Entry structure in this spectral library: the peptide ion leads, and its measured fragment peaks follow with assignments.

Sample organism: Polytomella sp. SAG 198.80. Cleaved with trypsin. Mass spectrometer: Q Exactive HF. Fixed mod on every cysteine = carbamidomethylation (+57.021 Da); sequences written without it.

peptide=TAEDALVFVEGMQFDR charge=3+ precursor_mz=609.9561
120.081/8 [imm F]
175.119/9 [y1]
219.149/4
246.128/6
274.187/18
316.114/6 [internal-AED]
355.068/7
389.211/3
437.212/12 [y3]
470.188/5 [b5-H2O]
488.199/5 [b5]
548.251/5 [y4-NH3]
556.263/3
565.272/18 [y4]
569.250/4
583.270/9 [b6-H2O]
601.279/10 [b6]
617.326/6
640.307/5
662.321/3 [y11-NH3^2+]
665.337/5
671.289/5
684.402/5
696.310/11 [y5]
700.349/9 [b7]
704.353/6
741.421/19
750.422/6
753.332/84 [y6]
777.389/18
783.532/8
854.501/9
864.364/12 [y7-H2O]
875.038/7
882.372/100 [y7]
913.401/11
958.518/7
981.434/35 [y8]
997.496/18
1128.508/31 [y9]
How sure: confident, 99%

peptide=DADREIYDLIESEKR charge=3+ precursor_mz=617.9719
120.081/12
129.102/7
136.075/5 [imm Y]
175.118/5 [y1]
191.117/6
244.165/10
390.208/5
519.285/10 [y4]
600.876/4
602.241/7
630.314/11 [y5-H2O]
633.331/6 [y10^2+]
638.282/5
648.329/47 [y5]
672.334/5
688.323/5
700.326/13 [b6]
704.361/6
724.348/10
737.373/5
755.355/9
761.415/32 [y6]
777.378/6
780.392/7
792.350/7
799.405/14
803.407/6
817.446/6
821.410/8
842.419/8
867.439/8
870.431/10
881.424/12
906.463/7
914.426/7
933.480/14
965.532/9
978.411/100 [b8]
1003.507/11
1091.504/58 [b9]
How sure: confident, 99%

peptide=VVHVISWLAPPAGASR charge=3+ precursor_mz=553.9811
110.071/7 [imm H]
120.081/11
129.102/8
136.075/11
175.118/8 [y1]
244.165/14
279.653/15 [y6^2+]
328.178/37 [y7^2+]
336.201/17 [b3]
389.235/13
390.206/8 [y4]
435.270/19 [b4]
439.193/15
460.273/14
461.245/15 [y5]
482.239/8
486.268/7 [internal-VISW]
510.229/40
521.295/7
558.298/87 [y6]
577.296/9
607.281/10
617.375/13 [b6-H2O]
623.341/43
635.382/16 [b6]
638.325/10 [y7-NH3]
655.350/100 [y7]
690.366/9
720.365/14
726.379/24 [y8]
736.414/22
766.380/14
792.387/9
803.445/25
821.447/28
837.468/10
844.474/16
878.435/10
981.513/12
1052.562/15
How sure: confident, 99%